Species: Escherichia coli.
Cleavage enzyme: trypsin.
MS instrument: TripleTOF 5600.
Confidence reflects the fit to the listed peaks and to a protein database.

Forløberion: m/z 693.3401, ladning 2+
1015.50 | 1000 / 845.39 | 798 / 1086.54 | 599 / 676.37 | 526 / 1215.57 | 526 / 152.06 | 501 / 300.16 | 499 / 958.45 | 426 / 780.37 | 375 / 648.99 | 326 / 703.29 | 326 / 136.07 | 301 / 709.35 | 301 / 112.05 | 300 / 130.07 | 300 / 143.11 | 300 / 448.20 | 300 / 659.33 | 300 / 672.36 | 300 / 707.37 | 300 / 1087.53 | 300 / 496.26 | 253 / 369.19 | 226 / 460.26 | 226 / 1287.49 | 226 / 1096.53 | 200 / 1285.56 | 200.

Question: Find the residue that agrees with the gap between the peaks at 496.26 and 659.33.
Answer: Difference 163.07, in line with tyrosine (Y) (residue mass 163.06).

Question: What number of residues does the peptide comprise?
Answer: A total of 12 residues.

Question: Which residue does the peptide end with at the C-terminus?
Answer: K, that is, lysine.

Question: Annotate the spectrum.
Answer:
300.16,b3
496.26,y3
659.33,y4
709.35,b8-18
845.39,y6
1015.50,y8
1086.54,y9
1215.57,y10

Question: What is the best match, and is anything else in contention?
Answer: AVEAGIADYWYK
Probability correct: 99%
Close rivals: none in contention

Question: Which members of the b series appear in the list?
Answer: b3.